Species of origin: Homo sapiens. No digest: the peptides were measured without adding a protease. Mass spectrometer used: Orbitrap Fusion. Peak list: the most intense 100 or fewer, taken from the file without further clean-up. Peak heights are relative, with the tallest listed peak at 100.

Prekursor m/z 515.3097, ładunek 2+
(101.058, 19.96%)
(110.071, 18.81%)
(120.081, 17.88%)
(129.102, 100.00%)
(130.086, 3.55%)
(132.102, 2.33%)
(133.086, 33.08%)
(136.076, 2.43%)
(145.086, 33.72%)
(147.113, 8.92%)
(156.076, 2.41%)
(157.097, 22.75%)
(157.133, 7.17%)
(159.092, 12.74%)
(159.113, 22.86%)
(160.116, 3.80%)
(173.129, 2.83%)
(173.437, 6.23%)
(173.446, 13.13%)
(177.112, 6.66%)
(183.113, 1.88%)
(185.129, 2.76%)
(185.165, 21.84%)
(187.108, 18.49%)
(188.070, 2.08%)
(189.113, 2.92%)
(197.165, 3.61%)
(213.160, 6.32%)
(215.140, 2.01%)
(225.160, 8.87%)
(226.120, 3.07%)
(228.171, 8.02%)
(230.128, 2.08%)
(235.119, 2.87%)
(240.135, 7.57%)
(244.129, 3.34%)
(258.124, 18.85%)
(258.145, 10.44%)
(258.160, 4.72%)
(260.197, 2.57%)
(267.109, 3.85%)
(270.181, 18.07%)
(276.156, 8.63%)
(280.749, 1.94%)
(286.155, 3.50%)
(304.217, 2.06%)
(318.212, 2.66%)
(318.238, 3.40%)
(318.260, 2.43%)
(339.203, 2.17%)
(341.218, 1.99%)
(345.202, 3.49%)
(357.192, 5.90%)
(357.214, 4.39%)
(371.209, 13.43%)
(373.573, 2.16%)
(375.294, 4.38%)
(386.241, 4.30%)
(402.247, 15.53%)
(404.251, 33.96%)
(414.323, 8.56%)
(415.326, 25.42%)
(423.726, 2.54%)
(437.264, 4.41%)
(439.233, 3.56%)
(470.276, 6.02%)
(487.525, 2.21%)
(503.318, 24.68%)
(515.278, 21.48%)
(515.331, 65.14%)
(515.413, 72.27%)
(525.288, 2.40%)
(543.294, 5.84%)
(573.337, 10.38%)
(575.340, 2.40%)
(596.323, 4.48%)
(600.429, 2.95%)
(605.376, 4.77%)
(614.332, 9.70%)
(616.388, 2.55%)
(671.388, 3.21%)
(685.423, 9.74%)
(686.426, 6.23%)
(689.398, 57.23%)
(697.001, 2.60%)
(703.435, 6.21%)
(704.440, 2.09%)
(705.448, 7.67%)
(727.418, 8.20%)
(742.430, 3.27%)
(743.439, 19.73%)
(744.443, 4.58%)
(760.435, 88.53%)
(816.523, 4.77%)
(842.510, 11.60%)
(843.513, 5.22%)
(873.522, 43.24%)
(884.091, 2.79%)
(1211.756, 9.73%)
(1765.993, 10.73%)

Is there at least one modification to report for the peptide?
None.

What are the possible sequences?
GVLAWVKEK (confident)

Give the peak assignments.
147.113 [y1], 276.156 [y2], 404.251 [y3], 503.318 [y4], 689.398 [y5], 345.202 [y5²⁺], 760.435 [y6], 873.522 [y7], 437.264 [y7²⁺], 157.097 [b2], 270.181 [b3], 341.218 [b4], 130.086 [y1-NH3], 258.145 [y2-H2O], 386.241 [y3-H2O], 671.388 [y5-H2O], 742.430 [y6-H2O], 129.102 [a2], 157.133 [int(LA-CO)], 185.129 [int(LA)], 185.165 [int(VL-CO)], 213.160 [int(VL)], 228.171 [int(VK)], 230.128 [int(AW-CO)], 258.124 [int(AW)], 258.160 [int(WV-CO)], 286.155 [int(WV)], 339.203 [int(VKE-H2O)], 357.192 [int(AWV)], 357.214 [int(VKE)], 371.209 [int(LAW)], 470.276 [int(VLAW)], 543.294 [int(WVKE)], 159.092 [Imm-W]

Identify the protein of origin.
Interleukin-32 (IL32, P24001), residues 171 to 179.

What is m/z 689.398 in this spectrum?
m/z 689.398 is labelled y5, which refers to the last 5 residues (WVKEK), charge 1+.

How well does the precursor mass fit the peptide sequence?
m/z calculated: 515.3082. Resulting error: +2.9 ppm.